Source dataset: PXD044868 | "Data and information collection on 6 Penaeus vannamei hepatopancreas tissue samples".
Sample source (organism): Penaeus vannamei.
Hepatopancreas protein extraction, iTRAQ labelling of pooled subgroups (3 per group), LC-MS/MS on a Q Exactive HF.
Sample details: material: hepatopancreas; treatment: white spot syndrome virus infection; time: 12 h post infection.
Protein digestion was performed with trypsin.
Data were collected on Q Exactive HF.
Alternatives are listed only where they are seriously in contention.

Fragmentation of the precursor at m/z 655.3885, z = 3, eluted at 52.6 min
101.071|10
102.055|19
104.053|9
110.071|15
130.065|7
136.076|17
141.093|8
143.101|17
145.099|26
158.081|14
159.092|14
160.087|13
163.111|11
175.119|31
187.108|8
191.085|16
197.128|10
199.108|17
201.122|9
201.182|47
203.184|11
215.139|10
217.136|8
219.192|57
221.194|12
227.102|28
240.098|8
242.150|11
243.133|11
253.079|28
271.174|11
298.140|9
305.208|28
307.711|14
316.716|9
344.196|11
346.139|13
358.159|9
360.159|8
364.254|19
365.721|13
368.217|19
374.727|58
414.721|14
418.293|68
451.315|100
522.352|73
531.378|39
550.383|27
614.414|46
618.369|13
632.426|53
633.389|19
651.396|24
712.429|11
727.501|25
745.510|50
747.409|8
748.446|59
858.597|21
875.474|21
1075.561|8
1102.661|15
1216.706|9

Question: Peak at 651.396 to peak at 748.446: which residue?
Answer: The two peaks differ by 97.050; this matches proline (P), residue mass 97.053.

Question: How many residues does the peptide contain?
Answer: Residue count: 12.

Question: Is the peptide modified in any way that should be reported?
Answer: Yes; an iTRAQ 8-plex tag on the N-terminus and an iTRAQ 8-plex tag on K12.

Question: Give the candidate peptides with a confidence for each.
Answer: [+304.2054]-IITIIEDNPEAK[+304.2054] - 99%

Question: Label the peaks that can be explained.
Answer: [(102.055, "E immonium"), (197.128, "internal-IT-H2O"), (199.108, "internal-PE-CO"), (215.139, "internal-IT"), (227.102, "internal-PE"), (243.133, "internal-IE"), (298.140, "internal-PEA"), (358.159, "internal-IED"), (365.721, "y4-H2O++"), (374.727, "y4++"), (418.293, "b1"), (451.315, "y1"), (522.352, "y2"), (531.378, "b2"), (614.414, "b3-H2O"), (632.426, "b3"), (633.389, "y3-H2O"), (651.396, "y3"), (727.501, "b4-H2O"), (745.510, "b4"), (748.446, "y4"), (858.597, "b5"), (1102.661, "b7"), (1216.706, "b8")]

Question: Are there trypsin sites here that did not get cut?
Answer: No, none.

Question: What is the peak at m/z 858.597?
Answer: m/z 858.597, ion b5, the first 5 residues (IITII), charge 1+.